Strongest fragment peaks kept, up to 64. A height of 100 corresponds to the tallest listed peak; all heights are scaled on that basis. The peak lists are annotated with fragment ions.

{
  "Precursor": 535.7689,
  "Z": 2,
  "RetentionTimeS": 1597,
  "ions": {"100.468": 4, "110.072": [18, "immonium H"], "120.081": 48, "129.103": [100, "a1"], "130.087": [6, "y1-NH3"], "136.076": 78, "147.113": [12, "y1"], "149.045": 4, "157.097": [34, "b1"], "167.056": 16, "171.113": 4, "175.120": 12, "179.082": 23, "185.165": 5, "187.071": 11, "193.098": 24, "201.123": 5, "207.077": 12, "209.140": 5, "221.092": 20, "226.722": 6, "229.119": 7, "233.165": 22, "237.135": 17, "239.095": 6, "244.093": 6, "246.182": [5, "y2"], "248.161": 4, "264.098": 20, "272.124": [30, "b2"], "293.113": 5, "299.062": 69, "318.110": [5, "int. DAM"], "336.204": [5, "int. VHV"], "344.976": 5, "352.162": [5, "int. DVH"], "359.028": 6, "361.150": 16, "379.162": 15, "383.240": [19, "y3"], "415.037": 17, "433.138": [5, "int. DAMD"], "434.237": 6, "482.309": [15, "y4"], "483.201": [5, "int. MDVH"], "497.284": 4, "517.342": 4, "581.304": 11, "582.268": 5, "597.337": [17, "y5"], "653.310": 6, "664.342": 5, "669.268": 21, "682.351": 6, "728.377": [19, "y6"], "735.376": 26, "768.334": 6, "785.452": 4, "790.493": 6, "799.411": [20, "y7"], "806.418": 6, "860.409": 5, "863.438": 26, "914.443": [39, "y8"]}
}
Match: [+43.0058]-IDAMDVHVK (prob. 85%) or something unlisted (prob. 15%)
Elemental formula: C45H75N13O15S
Mass error: +0.6 ppm
Share of listed intensity explained: 36%
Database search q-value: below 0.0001

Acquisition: Sampled organism(s): Mus musculus. Proteins were proteolysed with trypsin. Spectra were acquired by HCD fragmentation.